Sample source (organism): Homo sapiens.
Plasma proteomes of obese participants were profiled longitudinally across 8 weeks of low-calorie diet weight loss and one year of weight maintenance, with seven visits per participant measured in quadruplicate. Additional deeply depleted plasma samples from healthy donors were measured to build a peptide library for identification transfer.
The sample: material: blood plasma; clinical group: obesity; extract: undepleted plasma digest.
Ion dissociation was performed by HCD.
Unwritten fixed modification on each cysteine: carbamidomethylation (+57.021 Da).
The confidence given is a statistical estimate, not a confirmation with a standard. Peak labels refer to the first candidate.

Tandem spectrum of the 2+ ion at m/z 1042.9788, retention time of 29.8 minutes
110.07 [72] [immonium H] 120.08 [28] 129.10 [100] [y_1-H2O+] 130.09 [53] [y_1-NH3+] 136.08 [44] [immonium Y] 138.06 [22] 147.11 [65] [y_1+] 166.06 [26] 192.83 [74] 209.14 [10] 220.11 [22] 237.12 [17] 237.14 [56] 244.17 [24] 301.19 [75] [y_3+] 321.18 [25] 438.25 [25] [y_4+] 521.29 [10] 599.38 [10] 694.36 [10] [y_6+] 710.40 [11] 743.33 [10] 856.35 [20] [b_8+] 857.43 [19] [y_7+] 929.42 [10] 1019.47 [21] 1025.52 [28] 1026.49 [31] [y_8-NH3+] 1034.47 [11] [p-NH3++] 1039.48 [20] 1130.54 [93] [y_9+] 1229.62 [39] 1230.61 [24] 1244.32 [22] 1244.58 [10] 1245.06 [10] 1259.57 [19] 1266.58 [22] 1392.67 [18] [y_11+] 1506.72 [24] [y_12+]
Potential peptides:
* SDVGGYNYVSWYQQHPGK (99%)
Formula: C95H129N25O29
Error: +2.0 ppm
Residues whose order the peaks leave open: S1-Y6, S10-W11, P16-G17